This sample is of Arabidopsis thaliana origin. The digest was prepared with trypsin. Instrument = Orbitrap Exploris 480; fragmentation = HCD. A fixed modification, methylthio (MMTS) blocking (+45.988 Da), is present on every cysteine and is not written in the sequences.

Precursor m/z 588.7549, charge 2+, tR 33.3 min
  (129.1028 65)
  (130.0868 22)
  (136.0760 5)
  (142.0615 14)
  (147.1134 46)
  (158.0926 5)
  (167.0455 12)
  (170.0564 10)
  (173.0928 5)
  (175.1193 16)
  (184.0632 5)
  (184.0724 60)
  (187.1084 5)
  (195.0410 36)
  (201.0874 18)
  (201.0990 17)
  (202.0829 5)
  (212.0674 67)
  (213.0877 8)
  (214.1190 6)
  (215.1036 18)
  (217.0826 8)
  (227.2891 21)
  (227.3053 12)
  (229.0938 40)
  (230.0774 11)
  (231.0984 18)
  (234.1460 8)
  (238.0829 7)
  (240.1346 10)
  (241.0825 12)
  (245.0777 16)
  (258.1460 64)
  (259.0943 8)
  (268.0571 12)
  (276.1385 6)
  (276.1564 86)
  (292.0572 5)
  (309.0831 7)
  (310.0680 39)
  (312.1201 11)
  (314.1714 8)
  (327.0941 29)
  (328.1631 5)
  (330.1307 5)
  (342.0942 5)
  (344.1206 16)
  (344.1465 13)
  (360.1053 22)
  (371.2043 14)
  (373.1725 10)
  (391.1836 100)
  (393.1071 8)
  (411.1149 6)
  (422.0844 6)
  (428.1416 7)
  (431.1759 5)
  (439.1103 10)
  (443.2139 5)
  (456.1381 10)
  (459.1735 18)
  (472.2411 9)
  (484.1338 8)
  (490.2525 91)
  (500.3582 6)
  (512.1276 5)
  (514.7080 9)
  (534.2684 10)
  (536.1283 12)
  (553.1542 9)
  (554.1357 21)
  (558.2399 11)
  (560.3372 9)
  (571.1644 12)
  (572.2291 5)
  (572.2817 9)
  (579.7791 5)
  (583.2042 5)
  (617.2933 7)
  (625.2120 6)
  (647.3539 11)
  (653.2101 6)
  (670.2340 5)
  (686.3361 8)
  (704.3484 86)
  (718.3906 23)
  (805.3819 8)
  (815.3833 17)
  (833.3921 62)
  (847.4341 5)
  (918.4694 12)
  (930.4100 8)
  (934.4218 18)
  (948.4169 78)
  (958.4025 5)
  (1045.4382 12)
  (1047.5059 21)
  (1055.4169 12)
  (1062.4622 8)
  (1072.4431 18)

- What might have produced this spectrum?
  NNDEDVVDEK
Match probability: 99%

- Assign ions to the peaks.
  391.1836 y(3); 490.2525 y(4); 704.3484 y(6); 276.1564 y(2); 948.4169 y(8); 212.0674 b(2)-17; 129.1028 y(1)-18; 258.1460 y(2)-18; 833.3921 y(7); 147.1134 y(1); 229.0938 b(2); 327.0941 b(3)-17; 360.1053 int. DED; 130.0868 y(1)-17; 459.1735 int. DEDV; 215.1036 int. DV; 815.3833 y(7)-18; 201.0990 a(2); 245.0777 int. DE; 344.1206 b(3); 344.1465 int. EDV; 1045.4382 y(9)-17; 571.1644 b(5)-17; 230.0774 int. ND; 373.1725 y(3)-18; 456.1381 b(4)-17; 472.2411 y(4)-18; 686.3361 y(6)-18; 1062.4622 y(9); 930.4100 y(8)-18; 314.1714 int. DVV; 217.0826 int. DE-28; 187.1084 int. DV-28; 342.0942 int. DED-18; 443.2139 int. EDVV; 202.0829 int. ND-28; 670.2340 b(6)-17